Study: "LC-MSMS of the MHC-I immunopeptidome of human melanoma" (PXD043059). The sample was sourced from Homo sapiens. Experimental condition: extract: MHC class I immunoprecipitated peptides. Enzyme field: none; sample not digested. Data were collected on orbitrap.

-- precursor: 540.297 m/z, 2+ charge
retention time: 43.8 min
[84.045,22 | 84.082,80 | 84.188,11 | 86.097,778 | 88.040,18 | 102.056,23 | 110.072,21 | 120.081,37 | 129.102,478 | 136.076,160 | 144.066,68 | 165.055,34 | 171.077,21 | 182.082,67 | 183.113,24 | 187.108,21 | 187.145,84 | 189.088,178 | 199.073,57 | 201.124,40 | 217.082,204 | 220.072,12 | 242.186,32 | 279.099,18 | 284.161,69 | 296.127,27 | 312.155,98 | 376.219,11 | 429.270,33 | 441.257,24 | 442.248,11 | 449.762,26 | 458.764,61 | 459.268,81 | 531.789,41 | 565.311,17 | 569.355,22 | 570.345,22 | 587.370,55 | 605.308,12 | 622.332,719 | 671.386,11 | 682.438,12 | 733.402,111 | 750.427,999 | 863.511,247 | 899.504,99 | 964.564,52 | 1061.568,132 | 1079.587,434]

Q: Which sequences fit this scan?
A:
- DTIKGRLNY	0.99

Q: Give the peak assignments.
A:
182.082  y1
296.127  y2
565.311  y4
622.332  y5
750.427  y6
863.511  y7
964.564  y8
217.082  b2
671.386  b6
449.762  b8(2+)
279.099  y2-17
605.308  y5-17
733.402  y6-17
199.073  b2-18
312.155  b3-18
88.040  a1
189.088  a2
531.789  precursor-17(2+)
1079.587  precursor
242.186  int IK
441.257  int GRLN
84.082  immonium K-17
86.097  immonium L/I
136.076  immonium Y

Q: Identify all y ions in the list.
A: y1, y2, y4, y5, y6, y7 and y8.

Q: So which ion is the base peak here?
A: The peak at m/z 750.427 comes from y6, that is, the last 6 residues (KGRLNY), charge 1+.

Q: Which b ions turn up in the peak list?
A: b2, b6 and b8.